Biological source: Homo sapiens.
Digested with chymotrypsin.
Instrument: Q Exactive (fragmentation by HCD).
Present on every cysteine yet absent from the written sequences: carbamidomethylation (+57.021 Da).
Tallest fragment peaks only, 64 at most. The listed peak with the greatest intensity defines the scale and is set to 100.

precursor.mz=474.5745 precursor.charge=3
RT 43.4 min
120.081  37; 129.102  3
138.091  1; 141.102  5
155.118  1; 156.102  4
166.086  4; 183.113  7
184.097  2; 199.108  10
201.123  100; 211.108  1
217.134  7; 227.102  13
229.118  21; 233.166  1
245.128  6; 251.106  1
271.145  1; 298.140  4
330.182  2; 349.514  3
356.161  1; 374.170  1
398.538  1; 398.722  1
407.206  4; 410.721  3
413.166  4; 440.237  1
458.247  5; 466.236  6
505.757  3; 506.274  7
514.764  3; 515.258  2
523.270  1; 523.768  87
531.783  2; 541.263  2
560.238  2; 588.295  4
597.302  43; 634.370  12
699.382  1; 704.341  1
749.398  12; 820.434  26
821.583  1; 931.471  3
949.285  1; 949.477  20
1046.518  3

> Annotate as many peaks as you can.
[(251.11, "y2 +TM"), (407.21, "y3 +R"), (506.27, "y4 +V"), (634.37, "y5 +K"), (749.40, "y6 +D"), (820.43, "y7 +A"), (410.72, "y7++"), (949.48, "y8 +E"), (523.77, "y9++ +P"), (349.51, "y9+++"), (597.30, "y10++ +F"), (398.54, "y10+++"), (229.12, "b2 +DL"), (245.13, "y4-NH3++"), (931.47, "y8-H2O"), (466.24, "y8-H2O++"), (514.76, "y9-H2O++"), (515.26, "y9-NH3++"), (588.30, "y10-H2O++"), (211.11, "b2-H2O"), (201.12, "a2"), (199.11, "internal-PE-CO"), (227.10, "internal-PE"), (298.14, "internal-PEA"), (356.16, "internal-FPE-H2O"), (374.17, "internal-FPE"), (413.17, "internal-PEAD"), (541.26, "internal-PEADK"), (120.08, "Imm-F")]

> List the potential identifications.
DLFPEADKVRTM (high, 99%)